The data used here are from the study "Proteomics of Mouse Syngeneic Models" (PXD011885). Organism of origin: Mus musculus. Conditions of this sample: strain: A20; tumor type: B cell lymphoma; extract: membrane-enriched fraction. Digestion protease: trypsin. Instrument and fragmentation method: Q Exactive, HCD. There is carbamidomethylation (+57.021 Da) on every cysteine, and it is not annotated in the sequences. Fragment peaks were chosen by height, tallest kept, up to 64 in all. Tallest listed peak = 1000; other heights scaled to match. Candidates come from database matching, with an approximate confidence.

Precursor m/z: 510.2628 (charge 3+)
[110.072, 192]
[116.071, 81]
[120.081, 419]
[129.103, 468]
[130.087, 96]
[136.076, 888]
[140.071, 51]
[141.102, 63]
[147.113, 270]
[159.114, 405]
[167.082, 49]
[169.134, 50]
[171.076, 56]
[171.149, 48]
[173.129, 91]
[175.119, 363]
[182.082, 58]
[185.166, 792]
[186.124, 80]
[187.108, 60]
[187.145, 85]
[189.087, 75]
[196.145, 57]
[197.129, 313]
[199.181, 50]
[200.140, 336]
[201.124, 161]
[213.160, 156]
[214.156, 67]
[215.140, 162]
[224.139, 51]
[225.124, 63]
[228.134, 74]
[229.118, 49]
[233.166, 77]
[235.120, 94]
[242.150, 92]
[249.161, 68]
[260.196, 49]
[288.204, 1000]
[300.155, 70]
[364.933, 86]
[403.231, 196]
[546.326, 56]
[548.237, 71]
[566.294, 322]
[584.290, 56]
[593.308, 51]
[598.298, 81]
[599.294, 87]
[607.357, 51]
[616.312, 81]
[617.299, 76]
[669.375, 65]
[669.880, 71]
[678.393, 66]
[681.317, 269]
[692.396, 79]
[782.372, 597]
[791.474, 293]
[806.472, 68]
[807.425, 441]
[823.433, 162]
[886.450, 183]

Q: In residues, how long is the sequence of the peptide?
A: 12 residues in total.

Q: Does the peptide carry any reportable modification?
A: No modification to report.

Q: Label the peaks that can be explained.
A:
175.119 y1 +R
288.204 y2 +I
403.231 y3 +D
566.294 y4 +Y
681.317 y5 +D
782.372 y6 +T
242.150 b2 +QL
224.139 b2-H2O
225.124 b2-NH3
616.312 b5-H2O
617.299 b5-NH3
214.156 a2
136.076 Y immonium

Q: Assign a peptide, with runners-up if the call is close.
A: QLYQTLTDYDIR
Chance of being right: 99%

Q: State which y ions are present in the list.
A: y1, y2, y3, y4, y5 and y6.

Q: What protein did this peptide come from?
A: Casein kinase II subunit alpha (Csnk2a1, Q60737), residues 123 to 134.